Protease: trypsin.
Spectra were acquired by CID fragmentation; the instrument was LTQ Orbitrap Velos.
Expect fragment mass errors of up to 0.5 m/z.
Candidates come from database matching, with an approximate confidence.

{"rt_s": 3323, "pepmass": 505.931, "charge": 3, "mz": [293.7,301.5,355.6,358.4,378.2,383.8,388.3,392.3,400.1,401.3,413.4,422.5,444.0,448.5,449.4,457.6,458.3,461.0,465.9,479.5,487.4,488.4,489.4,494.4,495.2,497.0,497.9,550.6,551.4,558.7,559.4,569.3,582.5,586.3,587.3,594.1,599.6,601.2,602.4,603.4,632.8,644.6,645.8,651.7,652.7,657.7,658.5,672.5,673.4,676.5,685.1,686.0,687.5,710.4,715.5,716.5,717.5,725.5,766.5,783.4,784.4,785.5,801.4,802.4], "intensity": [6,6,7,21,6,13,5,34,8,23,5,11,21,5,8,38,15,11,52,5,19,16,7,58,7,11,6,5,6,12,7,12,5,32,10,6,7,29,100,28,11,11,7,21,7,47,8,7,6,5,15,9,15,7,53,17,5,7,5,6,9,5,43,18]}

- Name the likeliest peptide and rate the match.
  - VDNAWSQIDVQLK (confidence 0.99)

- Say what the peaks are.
  y5 (602.4); y6 (715.5); y8++ (465.9); b7 (801.4); b7-H2O++ (392.3); b5 (586.3); y5 iso1 (603.4); b7++ (401.3); y6++ (358.4); y11++ (651.7); y4 (487.4); b7 iso1 (802.4); y6 iso1 (716.5); y9++ (558.7); y7++ (422.5); b5 iso1 (587.3); b4 (400.1); b7-H2O (783.4); y3 (388.3)

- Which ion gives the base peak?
  You are looking at y5 at m/z 602.4, which corresponds to the last 5 residues (DVQLK), charge 1+.

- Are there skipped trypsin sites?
  Zero missed sites.

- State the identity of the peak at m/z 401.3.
  The identity of the m/z 401.3 peak is b7++: the first 7 residues (VDNAWSQ), charge 2+.

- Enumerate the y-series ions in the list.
  y3, y4, y5, y6, y7, y8, y9 and y11.